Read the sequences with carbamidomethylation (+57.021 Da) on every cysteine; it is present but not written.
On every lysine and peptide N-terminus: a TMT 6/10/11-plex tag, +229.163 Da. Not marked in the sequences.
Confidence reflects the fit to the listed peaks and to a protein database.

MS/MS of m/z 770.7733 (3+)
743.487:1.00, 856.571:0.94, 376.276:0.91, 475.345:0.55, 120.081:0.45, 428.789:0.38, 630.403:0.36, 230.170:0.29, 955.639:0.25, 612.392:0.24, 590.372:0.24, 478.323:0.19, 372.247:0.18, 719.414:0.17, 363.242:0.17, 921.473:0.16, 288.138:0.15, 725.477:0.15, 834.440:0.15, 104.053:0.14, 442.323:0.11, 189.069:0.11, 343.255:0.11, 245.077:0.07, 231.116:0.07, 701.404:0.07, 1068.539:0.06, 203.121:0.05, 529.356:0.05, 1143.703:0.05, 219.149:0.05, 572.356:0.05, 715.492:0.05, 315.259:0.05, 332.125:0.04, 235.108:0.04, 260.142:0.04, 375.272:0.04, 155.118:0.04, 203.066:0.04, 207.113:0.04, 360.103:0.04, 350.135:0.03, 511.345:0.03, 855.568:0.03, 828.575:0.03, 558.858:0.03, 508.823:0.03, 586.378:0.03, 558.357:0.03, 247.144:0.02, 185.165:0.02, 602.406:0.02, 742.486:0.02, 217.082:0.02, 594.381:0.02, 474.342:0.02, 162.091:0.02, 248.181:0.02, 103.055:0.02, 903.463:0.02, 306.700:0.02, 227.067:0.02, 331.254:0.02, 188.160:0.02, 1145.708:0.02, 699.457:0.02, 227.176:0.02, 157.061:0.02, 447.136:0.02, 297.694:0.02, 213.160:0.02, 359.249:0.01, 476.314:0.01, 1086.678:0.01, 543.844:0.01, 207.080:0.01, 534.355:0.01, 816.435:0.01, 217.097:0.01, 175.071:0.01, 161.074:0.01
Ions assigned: imm M = 104.053 | imm F = 120.081 | internal MG-CO = 161.074 | internal SD-CO = 175.071 | internal LV-CO = 185.165 | internal MG = 189.069 | internal SD = 203.066 | internal VM-CO = 203.121 | internal FS-CO = 207.113 | internal LV = 213.160 | internal DE-CO = 217.082 | internal FS-H2O = 217.097 | internal VF-CO = 219.149 | internal DE-H2O = 227.067 | internal LL = 227.176 | intact tag = 230.170 | internal VM = 231.116 | internal FS = 235.108 | internal DE = 245.077 | internal VF = 247.144 | internal VMG = 288.138 | a1+ = 315.259 | internal FSD-H2O = 332.125 | b1+ = 343.255 | internal FSD = 350.135 | y1-NH3+ = 359.249 | internal DED = 360.103 | y1+ = 376.276 | b2+ = 442.323 | internal SDED = 447.136 | y2+ = 475.345 | b3-H2O+ = 511.345 | b3+ = 529.356 | y3-H2O+ = 572.356 | y3+ = 590.372 | a4+ = 602.406 | b4-H2O+ = 612.392 | b4+ = 630.403 | y4-H2O+ = 701.404 | a5+ = 715.492 | y4+ = 719.414 | b5-H2O+ = 725.477 | b5+ = 743.487 | y5-H2O+ = 816.435 | a6+ = 828.575 | y5+ = 834.440 | b6+ = 856.571 | y6-H2O+ = 903.463 | y6+ = 921.473 | b7+ = 955.639 | y7+ = 1068.539 | b8+ = 1086.678 | b9+ = 1143.703
Candidate sequences:
#1 LVSTLLVMGVFSDEDVK	99%
Precursor mass error: +1.0 ppm
Cleavages seen: 16 of 16
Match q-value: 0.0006
Protein match: Ryanodine receptor 1 (Ryr1, E9PZQ0)
Location: 1846-1862
Protein's organism: Mus musculus
Neutral mass: 2309.298 Da
Residues whose order the peaks leave open: none

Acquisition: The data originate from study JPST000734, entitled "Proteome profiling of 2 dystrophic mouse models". The sample was taken from Mus musculus. Conditions of this sample: strain: C57BL/6 background; material: tibialis anterior muscle; health: mixed: healthy and Duchenne muscular dystrophy models; multiplexed genotypes: wild type, mdx, mdx52 (3 mice each); fraction: IEF fraction 27. Digest: trypsin. Measured on Q Exactive (HCD).